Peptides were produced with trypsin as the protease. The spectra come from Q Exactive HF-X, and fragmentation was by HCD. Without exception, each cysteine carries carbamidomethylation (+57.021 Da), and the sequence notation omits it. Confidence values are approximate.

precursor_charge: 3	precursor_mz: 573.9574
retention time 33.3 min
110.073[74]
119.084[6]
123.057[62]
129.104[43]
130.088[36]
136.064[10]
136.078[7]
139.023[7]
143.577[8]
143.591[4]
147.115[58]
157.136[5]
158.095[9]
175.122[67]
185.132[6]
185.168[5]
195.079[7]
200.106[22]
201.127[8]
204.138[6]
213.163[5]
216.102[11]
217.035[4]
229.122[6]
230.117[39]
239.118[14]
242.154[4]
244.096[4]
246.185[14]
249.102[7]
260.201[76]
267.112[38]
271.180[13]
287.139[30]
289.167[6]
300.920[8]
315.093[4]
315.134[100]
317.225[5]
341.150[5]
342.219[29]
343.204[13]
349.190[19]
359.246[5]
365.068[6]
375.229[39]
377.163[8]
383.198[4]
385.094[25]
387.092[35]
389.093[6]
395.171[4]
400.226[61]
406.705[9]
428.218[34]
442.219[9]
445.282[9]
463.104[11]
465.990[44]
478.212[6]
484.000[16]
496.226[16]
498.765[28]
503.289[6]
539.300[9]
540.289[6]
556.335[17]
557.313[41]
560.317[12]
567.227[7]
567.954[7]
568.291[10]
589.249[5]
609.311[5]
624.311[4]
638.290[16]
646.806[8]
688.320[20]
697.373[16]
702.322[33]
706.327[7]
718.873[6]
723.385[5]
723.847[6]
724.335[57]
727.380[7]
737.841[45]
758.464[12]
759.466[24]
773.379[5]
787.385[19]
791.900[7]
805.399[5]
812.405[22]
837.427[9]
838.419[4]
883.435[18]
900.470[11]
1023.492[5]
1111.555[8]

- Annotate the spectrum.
  147.12	y1 +K
246.19	y2 +V
317.23	y3 +A
445.28	y4 +Q
560.32	y5 +D
697.37	y6 +H
349.19	y6^2
812.41	y7 +D
406.71	y7^2
883.44	y8 +A
442.22	y8^2
498.77	y9^2 +L
1111.56	y10 +D
727.38	y13^2 +QTL
791.90	y14^2 +E
267.11	b2 +HE
395.17	b3 +Q
496.23	b4 +T
609.31	b5 +L
724.34	b6 +D
837.43	b7 +L
1023.49	b9 +AD
638.29	b11^2 +HD
702.32	b12^2 +Q
737.84	b13^2 +A
787.39	b14^2 +V
129.10	y1-H2O
130.09	y1-NH3
249.10	b2-H2O
377.16	b3-H2O
478.21	b4-H2O
706.33	b6-H2O
239.12	a2
567.95	parent-H2O^3
315.13	internal DQA
343.20	internal QTL
110.07	imm(H)
568.29	parent-H2O^3+i

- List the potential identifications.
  {"HEQTLDLADHDQAVK": "99%"}

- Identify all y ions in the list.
  y1, y2, y3, y4, y5, y6, y7, y8, y9, y10, y13 and y14.

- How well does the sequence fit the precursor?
  The theoretical value, m/z 573.9481, yields a relative error of +16.3 ppm.